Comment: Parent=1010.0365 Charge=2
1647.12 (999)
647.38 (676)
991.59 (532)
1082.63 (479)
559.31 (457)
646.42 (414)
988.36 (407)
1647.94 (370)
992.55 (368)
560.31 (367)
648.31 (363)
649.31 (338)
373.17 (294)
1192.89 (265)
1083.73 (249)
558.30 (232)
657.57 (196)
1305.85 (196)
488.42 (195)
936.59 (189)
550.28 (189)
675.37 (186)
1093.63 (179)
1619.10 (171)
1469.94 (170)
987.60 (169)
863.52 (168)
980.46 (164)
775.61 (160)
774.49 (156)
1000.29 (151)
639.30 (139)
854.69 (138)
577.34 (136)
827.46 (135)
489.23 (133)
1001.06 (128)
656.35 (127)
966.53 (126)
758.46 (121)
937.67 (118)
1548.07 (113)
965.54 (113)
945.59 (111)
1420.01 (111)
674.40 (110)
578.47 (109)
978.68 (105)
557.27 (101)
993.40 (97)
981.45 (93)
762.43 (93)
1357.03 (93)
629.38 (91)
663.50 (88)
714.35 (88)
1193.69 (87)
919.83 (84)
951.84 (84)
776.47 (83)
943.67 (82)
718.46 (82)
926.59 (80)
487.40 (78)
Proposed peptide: YRDDLGPYLVLNQVPEK
ID confidence: confident
Close rivals: none
Calculated mass: 2018.0473 Da
Error: +5.5 ppm
Intensity explained: 32%
Backbone bonds with an ion: 9 of 16
Organism: Acidithiobacillus caldus
Neutral mass: 2018.058 Da
Peak labels:
- 373.17: y3
- 550.28: b4
- 646.42: b5-17
- 663.50: b5
- 714.35: y6
- 827.46: y7
- 926.59: y8
- 980.46: b8
- 981.45: b8 isotope
- 1093.63: b9
- 1192.89: b10
- 1193.69: b10 isotope
- 1305.85: b11
- 1357.03: y12
- 1420.01: b12
- 1469.94: y13
- 1548.07: b13
- 1647.12: b14
- 1647.94: b14 isotope

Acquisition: The sample was taken from Acidithiobacillus caldus. Recorded for this sample: strain: DSM 8584; genome: GCF_000175575.2; setting: axenic continuous culture, 38 °C; medium: Mackintosh basal salt medium with 5 mM potassium tetrathionate, pH 2.0. Enzyme used for proteolysis: trypsin. MS/MS on LTQ Orbitrap Elite, fragmentation by CID. Low-resolution MS/MS; allow 0.5 m/z on fragment masses.